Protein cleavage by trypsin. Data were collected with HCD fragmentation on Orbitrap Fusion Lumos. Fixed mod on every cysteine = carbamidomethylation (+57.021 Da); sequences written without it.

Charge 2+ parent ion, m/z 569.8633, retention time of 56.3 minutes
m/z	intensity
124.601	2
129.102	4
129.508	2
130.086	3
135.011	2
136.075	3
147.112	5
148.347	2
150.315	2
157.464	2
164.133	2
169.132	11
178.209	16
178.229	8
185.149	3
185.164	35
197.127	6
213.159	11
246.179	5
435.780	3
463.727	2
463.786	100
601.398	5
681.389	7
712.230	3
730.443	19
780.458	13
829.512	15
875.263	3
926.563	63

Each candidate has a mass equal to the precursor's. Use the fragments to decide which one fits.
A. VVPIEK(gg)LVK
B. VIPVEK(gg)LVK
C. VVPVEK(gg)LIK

B, VIPVEK(gg)LVK. Number of matched b and y ions: 5 for A, 9 for B and 1 for C.

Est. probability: 0.99
Peak assignments:
| m/z | ion |
|---|---|
| 147.112 | y1 |
| 246.179 | y2 |
| 601.398 | y4 |
| 730.443 | y5 |
| 829.512 | y6 |
| 926.563 | y7 |
| 463.786 | y7(2+) |
| 213.159 | b2 |
| 780.458 | b6 |
| 129.102 | y1-H2O |
| 130.086 | y1-NH3 |
| 185.164 | a2 |
| 169.132 | PV-CO internal |
| 197.127 | PV internal |
| 681.389 | PVEK(gg)L internal |